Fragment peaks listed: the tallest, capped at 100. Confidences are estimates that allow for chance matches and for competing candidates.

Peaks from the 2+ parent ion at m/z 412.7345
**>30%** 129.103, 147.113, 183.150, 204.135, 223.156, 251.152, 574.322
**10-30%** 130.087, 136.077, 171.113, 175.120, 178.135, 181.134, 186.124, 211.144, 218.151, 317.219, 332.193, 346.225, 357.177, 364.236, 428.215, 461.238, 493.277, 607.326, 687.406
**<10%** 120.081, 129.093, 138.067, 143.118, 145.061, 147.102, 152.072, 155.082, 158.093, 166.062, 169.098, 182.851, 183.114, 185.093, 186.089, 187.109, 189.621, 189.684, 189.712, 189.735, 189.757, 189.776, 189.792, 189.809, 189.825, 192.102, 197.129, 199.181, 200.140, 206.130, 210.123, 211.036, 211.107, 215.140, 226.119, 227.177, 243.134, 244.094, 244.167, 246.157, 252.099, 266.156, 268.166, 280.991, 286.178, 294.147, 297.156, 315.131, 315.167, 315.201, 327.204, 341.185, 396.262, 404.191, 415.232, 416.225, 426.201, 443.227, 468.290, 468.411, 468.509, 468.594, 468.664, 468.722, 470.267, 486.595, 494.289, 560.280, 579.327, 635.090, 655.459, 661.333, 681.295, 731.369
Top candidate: HIIENAK, probability 98%
Modifications: none
Share of listed intensity explained: 45%
Backbone bonds with an ion: 6 of 6
Order not shown by the fragments: none
Annotation: y_1 at 147.113, y_2 at 218.151, y_3 at 332.193, y_4 at 461.238, y_5 at 574.322, y_6 at 687.406, b_2 at 251.152, b_3 at 364.236, b_4 at 493.277, b_5 at 607.326, y_1-H2O at 129.103, y_1-NH3 at 130.087, y_2-H2O at 200.140, y_3-NH3 at 315.167, y_4-H2O at 443.227, b_3-H2O at 346.225, b_6-NH3 at 661.333, a_2 at 223.156, a_5 at 579.327, int. ENA at 315.131, int. IEN at 357.177, int. IENA at 428.215

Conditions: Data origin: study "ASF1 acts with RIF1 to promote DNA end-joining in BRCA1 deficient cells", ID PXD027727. The sample comes from Homo sapiens. Experimental condition: strain: HEK293T; material: cells; genotype: SFB tag knock-in at endogenous RIF1 N-terminus; treatment: bait: SFB-RIF1; extract: chromatin fraction, tandem affinity purification. Protein digestion was performed with trypsin. Acquisition: HCD on Q Exactive HF.